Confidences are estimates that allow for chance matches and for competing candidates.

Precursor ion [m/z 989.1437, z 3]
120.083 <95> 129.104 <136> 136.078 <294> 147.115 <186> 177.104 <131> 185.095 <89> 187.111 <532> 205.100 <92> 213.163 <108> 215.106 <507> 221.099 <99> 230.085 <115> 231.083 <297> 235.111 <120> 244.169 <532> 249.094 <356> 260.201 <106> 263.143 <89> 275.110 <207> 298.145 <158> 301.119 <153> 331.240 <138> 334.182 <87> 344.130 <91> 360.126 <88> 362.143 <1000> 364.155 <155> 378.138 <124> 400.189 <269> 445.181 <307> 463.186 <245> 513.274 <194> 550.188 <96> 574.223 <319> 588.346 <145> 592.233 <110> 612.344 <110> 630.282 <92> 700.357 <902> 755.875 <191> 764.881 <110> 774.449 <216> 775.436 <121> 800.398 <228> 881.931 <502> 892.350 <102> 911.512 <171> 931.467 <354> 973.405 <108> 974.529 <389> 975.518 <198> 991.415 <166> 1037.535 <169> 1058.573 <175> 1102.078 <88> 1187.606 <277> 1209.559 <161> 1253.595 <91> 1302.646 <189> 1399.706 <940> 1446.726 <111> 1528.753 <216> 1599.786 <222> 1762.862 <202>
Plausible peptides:
- DVM(ox)TEGDQVIVYAEPEDFHSVQEALK	0.99
Mods: oxidation on M3
Chemical formula: C129H197N31O47S
Theoretical neutral mass: 2964.3699 Da
Cleavages seen: 19 of 25
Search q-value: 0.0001
Order not shown by the fragments: D1-V2, G6-Q8, E16-D17, S20-V21, Q22-E23
Annotation:
imm F 120.083
y1-H2O 129.104
imm Y 136.078
y1 147.115
a2 187.111
internal-VI 213.163
b2 215.106
internal-M(ox)T-CO 221.099
internal-M(ox)T-H2O 231.083
internal-YA 235.111
internal-M(ox)T 249.094
y2 260.201
internal-VY 263.143
b3-CH4SO 298.145
internal-GDQ 301.119
y3 331.240
internal-VYA 334.182
b3-H2O 344.130
internal-M(ox)TE-H2O 360.126
b3 362.143
internal-YAE 364.155
internal-M(ox)TE 378.138
internal-GDQV 400.189
b4-H2O 445.181
b4 463.186
b5-H2O 574.223
y5 588.346
b5 592.233
y12++ 700.357
y13-H2O++ 755.875
y13++ 764.881
y7 774.449
y14++ 800.398
y15++ 881.931
b8 892.350
y8 911.512
y16++ 931.467
b9-H2O 973.405
b9 991.415
y18++ 1037.535
y9 1058.573
y21++ 1187.606
y11 1302.646
y12 1399.706
y13 1528.753
y14 1599.786
y15 1762.862

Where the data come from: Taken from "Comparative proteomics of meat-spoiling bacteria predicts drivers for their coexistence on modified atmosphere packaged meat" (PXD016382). Digestion enzyme: trypsin. The instrument in this experiment was Q Exactive HF-X; ions were fragmented by HCD.